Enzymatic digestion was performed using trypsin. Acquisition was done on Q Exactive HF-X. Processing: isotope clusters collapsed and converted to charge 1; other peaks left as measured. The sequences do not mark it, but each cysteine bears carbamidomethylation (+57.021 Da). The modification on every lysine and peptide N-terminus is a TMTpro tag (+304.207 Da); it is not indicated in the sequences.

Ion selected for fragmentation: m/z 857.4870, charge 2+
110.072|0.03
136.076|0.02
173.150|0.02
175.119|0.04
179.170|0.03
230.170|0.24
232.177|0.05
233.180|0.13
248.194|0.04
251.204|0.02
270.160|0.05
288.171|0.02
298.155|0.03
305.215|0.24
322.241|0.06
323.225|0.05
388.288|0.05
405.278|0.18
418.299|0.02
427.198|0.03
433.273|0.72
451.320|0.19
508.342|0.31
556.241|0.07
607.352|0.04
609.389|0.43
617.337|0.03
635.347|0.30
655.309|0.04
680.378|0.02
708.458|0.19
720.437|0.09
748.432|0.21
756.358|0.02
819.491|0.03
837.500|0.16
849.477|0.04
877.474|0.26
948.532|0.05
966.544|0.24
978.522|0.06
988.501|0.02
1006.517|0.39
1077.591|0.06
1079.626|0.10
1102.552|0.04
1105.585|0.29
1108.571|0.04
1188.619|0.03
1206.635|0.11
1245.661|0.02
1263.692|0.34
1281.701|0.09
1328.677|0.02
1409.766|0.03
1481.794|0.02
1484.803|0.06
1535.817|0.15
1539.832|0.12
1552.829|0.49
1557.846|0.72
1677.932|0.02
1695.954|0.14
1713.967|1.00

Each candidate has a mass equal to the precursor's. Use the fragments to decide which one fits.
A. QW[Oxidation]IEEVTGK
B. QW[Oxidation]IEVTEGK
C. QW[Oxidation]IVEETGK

Option A. A count of matched b and y ions gives 15 for A, 12 for B and 11 for C.

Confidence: very likely, 90%
Peak labels: cleaved tag at 305.215, a1 at 405.278, b1 at 433.273, y1 at 451.320, y2 at 508.342, a2 at 607.352, y3 at 609.389, b2-H2O at 617.337, b2 at 635.347, y4 at 708.458, a3 at 720.437, b3 at 748.432, y5-H2O at 819.491, y5 at 837.500, a4 at 849.477, b4 at 877.474, y6-H2O at 948.532, y6 at 966.544, a5 at 978.522, b5-H2O at 988.501, b5 at 1006.517, a6 at 1077.591, y7 at 1079.626, b6 at 1105.585, b7-H2O at 1188.619, b7 at 1206.635, y8-H2O at 1263.692, y8 at 1281.701, parent at 1713.967